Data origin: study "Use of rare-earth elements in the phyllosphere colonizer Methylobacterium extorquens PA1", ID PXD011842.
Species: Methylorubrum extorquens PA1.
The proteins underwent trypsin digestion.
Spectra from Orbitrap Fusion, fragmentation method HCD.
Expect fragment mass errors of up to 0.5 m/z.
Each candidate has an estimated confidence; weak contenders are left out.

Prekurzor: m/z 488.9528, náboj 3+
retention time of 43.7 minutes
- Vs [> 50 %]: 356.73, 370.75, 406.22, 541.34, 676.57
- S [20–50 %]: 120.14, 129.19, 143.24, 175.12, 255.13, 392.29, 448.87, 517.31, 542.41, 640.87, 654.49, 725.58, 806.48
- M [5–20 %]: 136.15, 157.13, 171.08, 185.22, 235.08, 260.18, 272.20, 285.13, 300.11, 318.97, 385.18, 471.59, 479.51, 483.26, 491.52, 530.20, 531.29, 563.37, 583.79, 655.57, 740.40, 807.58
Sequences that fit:
* IADRFHAIGVIPR, firm, 99%
Mods: none; Formula: C67H109N21O16; Calculated monoisotopic mass: 1463.8361 Da; Precursor error: +0.3 ppm; Explained intensity: 57%; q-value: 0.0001; Measured neutral mass: 1463.837 Da; Residues whose order the peaks leave open: R4-H6
Marked peaks:
| m/z | ion |
|---|---|
| 120.14 | immonium F |
| 157.13 | a2 or y1-H2O |
| 175.12 | y1 |
| 185.22 | b2 |
| 255.13 | y2-NH3 |
| 272.20 | y2 |
| 300.11 | b3 |
| 370.75 | b6^2 |
| 385.18 | y3 |
| 406.22 | b7^2 |
| 491.52 | b9^2 |
| 541.34 | y5 |
| 542.41 | y5+i |
| 640.87 | y11^2 |
| 654.49 | y6 |
| 655.57 | y6+i |
| 676.57 | y12^2 |
| 725.58 | y7 |
| 740.40 | b6 |